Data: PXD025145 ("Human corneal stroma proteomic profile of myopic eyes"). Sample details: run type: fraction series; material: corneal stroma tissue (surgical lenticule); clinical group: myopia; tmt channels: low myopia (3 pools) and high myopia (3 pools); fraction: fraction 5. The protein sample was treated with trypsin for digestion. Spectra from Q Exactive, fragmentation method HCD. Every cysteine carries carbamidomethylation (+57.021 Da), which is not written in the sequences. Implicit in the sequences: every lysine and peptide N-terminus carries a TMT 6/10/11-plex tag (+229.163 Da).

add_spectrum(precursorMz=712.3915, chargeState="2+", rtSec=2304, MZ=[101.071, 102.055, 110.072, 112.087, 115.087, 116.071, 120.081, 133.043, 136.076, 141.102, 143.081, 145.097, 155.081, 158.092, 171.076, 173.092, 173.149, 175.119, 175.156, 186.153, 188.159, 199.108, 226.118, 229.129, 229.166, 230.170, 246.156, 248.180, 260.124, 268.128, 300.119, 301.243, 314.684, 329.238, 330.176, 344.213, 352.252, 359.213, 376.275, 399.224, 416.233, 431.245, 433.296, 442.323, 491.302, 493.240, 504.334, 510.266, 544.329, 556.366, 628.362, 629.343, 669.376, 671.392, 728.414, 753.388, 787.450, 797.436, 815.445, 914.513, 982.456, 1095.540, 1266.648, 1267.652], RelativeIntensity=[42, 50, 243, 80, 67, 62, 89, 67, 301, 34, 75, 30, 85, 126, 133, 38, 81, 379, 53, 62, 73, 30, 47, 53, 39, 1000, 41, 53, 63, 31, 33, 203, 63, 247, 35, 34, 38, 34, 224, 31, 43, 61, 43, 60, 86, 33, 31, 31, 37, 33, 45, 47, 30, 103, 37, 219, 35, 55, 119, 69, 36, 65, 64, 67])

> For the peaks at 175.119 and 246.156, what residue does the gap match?
Between the peaks lies a gap of 71.037, matching alanine (A), for which the residue mass is 71.037.

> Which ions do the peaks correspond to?
immonium R-NH3 (112.087); immonium Y (136.076); y1-NH3 (158.092); y1 (175.119); y2-NH3 (229.129); whole tag (230.170); y2 (246.156); a1 (301.243); b1 (329.238); y3-NH3 (330.176); b2 (442.323); y4-NH3 (493.240); y4 (510.266); b3 (556.366); b4 (671.392); b5 (728.414); y7 (753.388); a6 (787.450); b6-H2O (797.436); b6 (815.445); b7 (914.513); y9 (982.456); y10 (1095.540)

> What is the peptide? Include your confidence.
1. VLNDGSVYTAR | very high, 99%